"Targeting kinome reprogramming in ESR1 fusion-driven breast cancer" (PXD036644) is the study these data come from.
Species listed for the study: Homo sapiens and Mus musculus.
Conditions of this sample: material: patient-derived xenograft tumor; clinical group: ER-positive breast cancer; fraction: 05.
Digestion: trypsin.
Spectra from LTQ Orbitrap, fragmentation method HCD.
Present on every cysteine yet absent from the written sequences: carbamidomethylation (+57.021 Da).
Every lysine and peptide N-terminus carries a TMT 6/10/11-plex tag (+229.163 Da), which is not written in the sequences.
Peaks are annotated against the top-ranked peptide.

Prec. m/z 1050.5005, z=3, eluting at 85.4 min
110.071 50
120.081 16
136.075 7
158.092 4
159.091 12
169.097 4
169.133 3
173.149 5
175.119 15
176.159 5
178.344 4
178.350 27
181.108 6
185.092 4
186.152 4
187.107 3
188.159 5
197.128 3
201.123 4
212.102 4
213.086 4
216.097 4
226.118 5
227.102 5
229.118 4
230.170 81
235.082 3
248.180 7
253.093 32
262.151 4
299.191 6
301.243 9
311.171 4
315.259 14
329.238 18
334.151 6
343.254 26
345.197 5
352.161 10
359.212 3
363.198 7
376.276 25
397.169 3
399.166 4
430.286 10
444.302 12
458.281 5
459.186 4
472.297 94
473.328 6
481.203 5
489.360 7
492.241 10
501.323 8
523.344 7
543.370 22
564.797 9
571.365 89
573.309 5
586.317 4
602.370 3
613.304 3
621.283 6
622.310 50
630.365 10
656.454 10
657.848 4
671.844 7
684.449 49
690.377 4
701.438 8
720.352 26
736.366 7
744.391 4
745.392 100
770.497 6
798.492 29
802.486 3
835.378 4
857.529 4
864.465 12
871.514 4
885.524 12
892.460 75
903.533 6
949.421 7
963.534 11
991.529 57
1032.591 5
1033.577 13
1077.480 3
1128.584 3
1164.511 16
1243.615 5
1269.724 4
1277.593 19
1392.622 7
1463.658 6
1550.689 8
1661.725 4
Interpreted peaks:
- 175.119: y1
- 262.151: y2
- 363.198: y3
- 492.241: y4
- 621.283: y5
- 720.352: y6
- 835.378: y7
- 949.421: y8
- 1077.480: y9
- 1164.511: y10
- 1277.593: y11
- 1392.622: y12
- 1463.658: y13
- 1550.689: y14
- 329.238: b1
- 430.286: b2
- 501.323: b3
- 630.365: b4
- 745.392: b5
- 892.460: b6
- 991.529: b7
- 1128.584: b8
- 564.797: b8^2
- 1243.615: b9
- 622.310: b9^2
- 671.844: b10^2
- 736.366: b11^2
- 158.092: y1-NH3
- 1661.725: y15-NH3
- 613.304: b9-H2O^2
- 301.243: a1
- 473.328: a3
- 602.370: a4
- 864.465: a6
- 963.534: a7
- 201.123: internal IS
- 216.097: internal QS
- 229.118: internal VE
- 253.093: internal HD
- 352.161: internal VHD
- 481.203: internal HDVE
- 110.071: immonium H
- 120.081: immonium F
- 230.170: cleaved tag
ID: VTAEDFVHDVEQSADISQNDVEETSR, probability 90%
Mods: only the fixed ones; Intensity explained: 55%; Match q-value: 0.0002; Observed mass: 3148.480 Da; Residues whose order the peaks leave open: none